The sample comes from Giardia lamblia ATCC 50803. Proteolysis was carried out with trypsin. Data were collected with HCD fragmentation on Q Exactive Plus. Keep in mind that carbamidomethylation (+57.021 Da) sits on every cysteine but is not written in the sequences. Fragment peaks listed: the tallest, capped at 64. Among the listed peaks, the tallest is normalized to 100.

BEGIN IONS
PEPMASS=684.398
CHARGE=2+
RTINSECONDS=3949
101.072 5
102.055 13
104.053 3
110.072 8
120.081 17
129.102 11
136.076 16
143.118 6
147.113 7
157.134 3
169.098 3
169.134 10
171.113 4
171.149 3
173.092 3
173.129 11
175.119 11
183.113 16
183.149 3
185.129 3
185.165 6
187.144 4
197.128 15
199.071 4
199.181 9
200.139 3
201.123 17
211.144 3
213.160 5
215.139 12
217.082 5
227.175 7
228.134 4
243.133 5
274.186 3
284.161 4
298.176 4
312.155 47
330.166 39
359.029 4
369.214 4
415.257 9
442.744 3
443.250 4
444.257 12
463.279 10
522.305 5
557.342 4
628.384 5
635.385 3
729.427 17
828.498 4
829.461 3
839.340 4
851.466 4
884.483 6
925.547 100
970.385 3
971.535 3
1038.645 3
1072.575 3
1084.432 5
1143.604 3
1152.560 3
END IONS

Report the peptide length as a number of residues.
13 residues in total.

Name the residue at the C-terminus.
Arginine [R].

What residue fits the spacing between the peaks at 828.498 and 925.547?
Gap 97.049: proline (P), residue mass 97.053.

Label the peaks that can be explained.
175.119: y1
444.257: y4
557.342: y5
628.384: y6
729.427: y7
828.498: y8
925.547: y9
463.279: y9++
201.123: b2
330.166: b3
443.250: b4
183.113: b2-H2O
312.155: b3-H2O
173.129: a2
415.257: a4
157.134: internal AL-CO
169.098: internal PA
169.134: internal PV-CO
173.092: internal TA
183.149: internal IP-CO
185.129: internal AL
197.128: internal PV
199.071: internal SE-H2O
211.144: internal IP
215.139: internal EI-CO
217.082: internal SE
243.133: internal EI
298.176: internal PVT
369.214: internal PVTA
102.055: imm. E

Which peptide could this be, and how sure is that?
LSEIPVTALPATR
ID confidence: very strong, 99%

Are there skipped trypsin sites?
Count: 0.

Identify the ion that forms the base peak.
m/z 925.547 is due to y9, that is, the last 9 residues (PVTALPATR), charge 1+.

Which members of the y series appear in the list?
y1, y4, y5, y6, y7, y8 and y9.